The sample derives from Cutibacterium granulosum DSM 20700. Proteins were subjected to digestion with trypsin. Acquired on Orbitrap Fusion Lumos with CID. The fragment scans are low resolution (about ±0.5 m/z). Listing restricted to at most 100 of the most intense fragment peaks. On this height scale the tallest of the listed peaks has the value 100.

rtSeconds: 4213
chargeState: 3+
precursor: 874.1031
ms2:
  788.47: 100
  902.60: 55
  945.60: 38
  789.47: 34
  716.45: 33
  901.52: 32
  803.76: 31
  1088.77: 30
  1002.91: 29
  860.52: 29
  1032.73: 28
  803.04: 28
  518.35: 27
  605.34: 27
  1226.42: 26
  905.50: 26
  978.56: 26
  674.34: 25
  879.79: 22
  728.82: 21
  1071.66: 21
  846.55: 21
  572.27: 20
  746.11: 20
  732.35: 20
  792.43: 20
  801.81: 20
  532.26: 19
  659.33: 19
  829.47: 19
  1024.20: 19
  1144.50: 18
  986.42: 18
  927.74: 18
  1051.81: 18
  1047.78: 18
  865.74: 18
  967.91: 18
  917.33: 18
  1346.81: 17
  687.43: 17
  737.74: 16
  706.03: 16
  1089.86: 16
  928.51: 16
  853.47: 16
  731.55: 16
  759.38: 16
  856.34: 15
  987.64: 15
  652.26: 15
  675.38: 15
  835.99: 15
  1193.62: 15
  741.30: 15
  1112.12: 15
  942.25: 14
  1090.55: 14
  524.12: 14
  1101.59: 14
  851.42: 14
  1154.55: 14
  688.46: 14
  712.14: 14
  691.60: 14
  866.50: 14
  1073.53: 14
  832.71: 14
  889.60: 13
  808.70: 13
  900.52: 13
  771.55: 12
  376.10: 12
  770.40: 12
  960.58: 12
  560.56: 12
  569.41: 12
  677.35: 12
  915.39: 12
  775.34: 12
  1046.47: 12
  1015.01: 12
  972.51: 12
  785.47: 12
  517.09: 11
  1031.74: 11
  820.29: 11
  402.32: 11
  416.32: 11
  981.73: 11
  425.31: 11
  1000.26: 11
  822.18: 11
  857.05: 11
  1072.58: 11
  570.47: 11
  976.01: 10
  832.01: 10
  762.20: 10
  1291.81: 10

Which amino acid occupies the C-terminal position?
Arginine, R.

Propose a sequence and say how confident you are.
#1 AVDLC[Carbamidomethyl]QTYELEHFLIGGGVAANSR: 0.99

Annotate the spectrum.
518.35 y5+; 674.34 y7+; 731.55 y8+; 788.47 y9+; 901.52 y10+; 1031.74 y19++; 687.43 b6+; 1193.62 b10+; 803.76 b13++; 860.52 b14++; 945.60 b16++; 770.40 b7-H2O+ or y9-H2O+; 917.33 y17++ or b15++; 789.47 y9+ M+1

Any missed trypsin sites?
None were missed.

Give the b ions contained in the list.
b6, b10, b13, b14 and b16.

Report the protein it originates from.
tRNA N6-adenosine threonylcarbamoyltransferase (tsaD, A0A9X5LV26), residues 261 to 284 (other genes whose proteins hold it: 1).